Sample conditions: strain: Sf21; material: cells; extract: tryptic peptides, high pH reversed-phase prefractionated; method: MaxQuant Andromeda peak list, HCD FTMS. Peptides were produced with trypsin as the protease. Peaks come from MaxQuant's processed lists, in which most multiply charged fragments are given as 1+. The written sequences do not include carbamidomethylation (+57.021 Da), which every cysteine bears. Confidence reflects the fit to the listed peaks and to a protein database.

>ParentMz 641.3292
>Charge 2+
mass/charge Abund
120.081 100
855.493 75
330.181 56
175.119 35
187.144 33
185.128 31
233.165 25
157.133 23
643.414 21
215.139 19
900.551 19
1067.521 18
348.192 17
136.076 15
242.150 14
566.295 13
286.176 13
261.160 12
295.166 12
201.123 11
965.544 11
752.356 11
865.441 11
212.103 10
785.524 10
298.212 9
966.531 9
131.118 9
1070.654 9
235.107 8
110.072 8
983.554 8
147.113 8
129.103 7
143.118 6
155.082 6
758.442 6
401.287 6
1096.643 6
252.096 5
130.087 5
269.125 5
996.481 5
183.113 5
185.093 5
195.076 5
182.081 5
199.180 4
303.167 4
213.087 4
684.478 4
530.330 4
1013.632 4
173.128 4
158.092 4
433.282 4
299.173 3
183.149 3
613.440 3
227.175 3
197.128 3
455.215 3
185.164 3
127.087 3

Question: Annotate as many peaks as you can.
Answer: 175.119 -> y1, 566.295 -> y4, 752.356 -> y6, 865.441 -> y7, 996.481 -> y8, 1067.521 -> y9, 215.139 -> b2, 286.176 -> b3, 158.092 -> y1-NH3, 197.128 -> b2-H2O, 187.144 -> a2, 136.076 -> immonium Y

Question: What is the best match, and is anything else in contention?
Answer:
- TLAMLADLYDR	confident, 99%

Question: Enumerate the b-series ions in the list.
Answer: b2 and b3.

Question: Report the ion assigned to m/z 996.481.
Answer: You are looking at y8 at m/z 996.481, which corresponds to the last 8 residues (MLADLYDR), charge 1+.